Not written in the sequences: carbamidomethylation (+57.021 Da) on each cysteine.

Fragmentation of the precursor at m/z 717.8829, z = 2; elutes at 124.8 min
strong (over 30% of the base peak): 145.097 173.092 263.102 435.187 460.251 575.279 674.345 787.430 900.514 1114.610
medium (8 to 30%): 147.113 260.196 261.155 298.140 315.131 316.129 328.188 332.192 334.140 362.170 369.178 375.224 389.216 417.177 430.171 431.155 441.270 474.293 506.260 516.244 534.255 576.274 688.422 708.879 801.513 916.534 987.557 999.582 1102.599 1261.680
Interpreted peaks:
147.113,y1 +K
260.196,y2 +L
375.224,y3 +D
474.293,y4 +V
688.422,y6 +TI
801.513,y7 +I
916.534,y8 +D
987.557,y9 +A
1102.599,y10 +D
316.129,b3-NH3
430.171,b4-H2O
431.155,b4-NH3
708.879,precursor-H2O++
Proposed sequence: QGFDADITIVDLK
Reliability: 0.90
Runners-up: none found
Modifications: none
Theoretical neutral mass: 1433.7402 Da
Intensity explained: 19%
Species: Bdellovibrio bacteriovorus
Measured neutral mass: 1433.751 Da
Residues whose order the peaks leave open: Q1-F3, T8-I9
Likely interfering peptide: TAFDVILVDAGANK, charge 2, m/z 717.39; its peaks: b2 173.092, y2 261.155, y3 332.192, y4 389.216, b4 435.187, y5 460.251, b5 534.255, y6 575.279, y7 674.345, y8 787.430, y9 900.514, y10 999.582, y11 1114.610, y12 1261.680

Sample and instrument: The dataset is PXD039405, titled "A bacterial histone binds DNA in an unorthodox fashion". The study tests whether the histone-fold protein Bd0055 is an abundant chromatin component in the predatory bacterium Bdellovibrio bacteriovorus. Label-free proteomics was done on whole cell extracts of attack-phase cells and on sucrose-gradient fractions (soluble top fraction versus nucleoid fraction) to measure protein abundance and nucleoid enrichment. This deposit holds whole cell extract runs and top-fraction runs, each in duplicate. Recorded for this sample: organism: Bdellovibrio bacteriovorus; material: cells; extract: whole cell extract; method: Q Exactive, HCD, 120 min gradient. Protein digestion was performed with trypsin. Acquired with HCD fragmentation.